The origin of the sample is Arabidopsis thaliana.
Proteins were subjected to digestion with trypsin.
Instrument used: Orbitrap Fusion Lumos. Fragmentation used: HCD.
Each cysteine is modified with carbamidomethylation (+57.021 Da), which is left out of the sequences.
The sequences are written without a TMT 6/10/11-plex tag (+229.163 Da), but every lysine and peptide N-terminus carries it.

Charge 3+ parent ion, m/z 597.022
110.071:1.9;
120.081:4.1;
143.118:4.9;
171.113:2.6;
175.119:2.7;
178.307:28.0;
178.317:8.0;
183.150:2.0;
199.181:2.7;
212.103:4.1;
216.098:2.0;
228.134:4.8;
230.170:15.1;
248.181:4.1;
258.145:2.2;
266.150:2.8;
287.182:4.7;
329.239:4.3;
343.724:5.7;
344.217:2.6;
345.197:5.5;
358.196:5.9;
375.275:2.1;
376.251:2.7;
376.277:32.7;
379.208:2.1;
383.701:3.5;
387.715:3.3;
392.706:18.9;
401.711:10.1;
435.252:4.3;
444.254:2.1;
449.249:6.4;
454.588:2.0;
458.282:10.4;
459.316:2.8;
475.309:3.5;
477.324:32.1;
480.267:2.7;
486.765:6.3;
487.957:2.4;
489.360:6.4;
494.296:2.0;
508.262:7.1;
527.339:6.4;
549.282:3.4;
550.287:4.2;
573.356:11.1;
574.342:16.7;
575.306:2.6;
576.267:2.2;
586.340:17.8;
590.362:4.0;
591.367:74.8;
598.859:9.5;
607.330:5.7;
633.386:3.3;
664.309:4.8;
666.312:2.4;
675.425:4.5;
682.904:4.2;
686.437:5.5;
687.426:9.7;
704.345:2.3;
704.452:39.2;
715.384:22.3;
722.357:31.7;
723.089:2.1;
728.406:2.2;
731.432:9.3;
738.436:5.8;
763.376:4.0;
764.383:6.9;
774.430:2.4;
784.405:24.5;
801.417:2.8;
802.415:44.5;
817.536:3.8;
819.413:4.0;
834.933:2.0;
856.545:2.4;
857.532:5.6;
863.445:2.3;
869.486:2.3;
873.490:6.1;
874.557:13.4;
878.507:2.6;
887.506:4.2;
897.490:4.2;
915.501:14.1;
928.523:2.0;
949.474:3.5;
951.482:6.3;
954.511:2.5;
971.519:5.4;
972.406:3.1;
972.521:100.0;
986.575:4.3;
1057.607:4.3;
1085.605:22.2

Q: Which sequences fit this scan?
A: DIQESIGIINTK
How sure: very high

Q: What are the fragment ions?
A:
143.118  IG-CO internal
171.113  IG internal
216.098  NT internal
228.134  IN internal
230.170  intact tag
258.145  SIG internal
287.182  y3-H2O²⁺
343.724  y4-H2O²⁺
344.217  y4-NH3²⁺
345.197  b1
376.277  y1
458.282  b2
459.316  y2-H2O
477.324  y2
573.356  y3-H2O
574.342  y3-NH3
586.340  b3
591.367  y3
686.437  y4-H2O
687.426  y4-NH3
704.452  y4
715.384  b4
784.405  b5-H2O
802.415  b5
817.536  y5
856.545  y6-H2O
857.532  y6-NH3
874.557  y6
887.506  a6
897.490  b6-H2O
915.501  b6
954.511  b7-H2O
972.521  b7
1057.607  a8
1085.605  b8

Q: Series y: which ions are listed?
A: y1, y2, y3, y4, y5 and y6.

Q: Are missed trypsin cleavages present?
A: It has none.

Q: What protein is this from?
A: Aldehyde dehydrogenase family 3 member F1 (ALDH3F1, Q70E96), residues 359 to 370; the same sequence is also encoded elsewhere (other genes: 2).